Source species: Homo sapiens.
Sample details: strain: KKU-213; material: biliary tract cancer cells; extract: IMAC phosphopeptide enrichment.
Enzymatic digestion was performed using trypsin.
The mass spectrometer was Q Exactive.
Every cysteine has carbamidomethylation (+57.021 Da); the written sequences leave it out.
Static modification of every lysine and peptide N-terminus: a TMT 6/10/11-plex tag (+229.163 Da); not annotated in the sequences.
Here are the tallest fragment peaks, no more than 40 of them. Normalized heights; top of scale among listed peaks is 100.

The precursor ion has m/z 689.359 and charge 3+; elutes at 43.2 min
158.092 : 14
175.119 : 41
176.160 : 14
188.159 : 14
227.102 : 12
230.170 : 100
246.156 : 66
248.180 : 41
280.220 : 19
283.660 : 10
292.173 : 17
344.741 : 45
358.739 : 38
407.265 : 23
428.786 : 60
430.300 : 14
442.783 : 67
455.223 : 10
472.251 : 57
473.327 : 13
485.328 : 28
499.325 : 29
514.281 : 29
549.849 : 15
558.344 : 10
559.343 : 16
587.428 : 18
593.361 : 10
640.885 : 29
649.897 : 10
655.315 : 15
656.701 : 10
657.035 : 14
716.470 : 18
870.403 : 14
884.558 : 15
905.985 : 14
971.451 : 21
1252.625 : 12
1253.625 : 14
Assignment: KEPAITSQNS(ph)PEAR (near certain)
Mods: phosphorylation on S10; Theoretical neutral mass: 2065.0611 Da; Observed mass: 2065.055 Da
Fragment ions: 158.09 = y_1-NH3 | 175.12 = y_1 | 227.10 = internal-EP | 230.17 = intact tag | 246.16 = y_2 | 358.74 = b_2²⁺ | 407.27 = b_3²⁺ | 442.78 = b_4²⁺ | 455.22 = y_4-NH3 | 472.25 = y_4 | 499.33 = b_5²⁺ | 549.85 = b_6²⁺ | 587.43 = b_1 | 593.36 = b_7²⁺ | 655.32 = y_6-H3PO4 | 656.70 = p-H3PO4³⁺ | 657.04 = p-H3PO4³⁺ M+1 | 716.47 = b_2 | 870.40 = y_8-H3PO4 | 884.56 = b_4 | 971.45 = y_9-H3PO4 | 1252.63 = y_12-H3PO4 | 1253.63 = y_12-H3PO4 M+1